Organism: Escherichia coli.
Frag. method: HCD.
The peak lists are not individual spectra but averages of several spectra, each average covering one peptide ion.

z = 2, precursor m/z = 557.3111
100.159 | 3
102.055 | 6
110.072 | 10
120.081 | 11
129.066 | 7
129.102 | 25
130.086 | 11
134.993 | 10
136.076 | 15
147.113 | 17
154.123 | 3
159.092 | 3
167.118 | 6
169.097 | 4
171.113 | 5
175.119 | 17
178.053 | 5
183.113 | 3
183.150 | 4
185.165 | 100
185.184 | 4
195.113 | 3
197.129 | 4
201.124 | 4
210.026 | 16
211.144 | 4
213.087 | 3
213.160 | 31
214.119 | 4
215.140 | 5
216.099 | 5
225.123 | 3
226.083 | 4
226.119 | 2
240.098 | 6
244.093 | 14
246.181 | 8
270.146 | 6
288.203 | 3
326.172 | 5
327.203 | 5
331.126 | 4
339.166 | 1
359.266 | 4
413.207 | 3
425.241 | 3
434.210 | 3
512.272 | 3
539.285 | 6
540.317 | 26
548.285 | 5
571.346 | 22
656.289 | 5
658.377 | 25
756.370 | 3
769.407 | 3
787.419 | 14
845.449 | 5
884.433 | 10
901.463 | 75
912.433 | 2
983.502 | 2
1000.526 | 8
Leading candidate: LVNESPDIVK (99%)
Order not shown by the fragments: P6-D7
Ion assignments: y(1) 147.11, y(2) 246.18, y(3) 359.27, y(5) 571.35, y(6) 658.38, y(7) 787.42, y(8) 901.46, y(9) 1000.53, b(2) 213.16, b(3) 327.20, y(1)-H2O 129.10, y(1)-NH3 130.09, y(7)-H2O 769.41, y(8)-NH3 884.43, y(9)-NH3 983.50, a(2) 185.17, PD internal 213.09, VN internal 214.12, NE-CO internal 216.10, NE-H2O internal 226.08, NE internal 244.09, PDI internal 326.17, NES internal 331.13, SPDI internal 413.21, PDIV internal 425.24, imm. E 102.06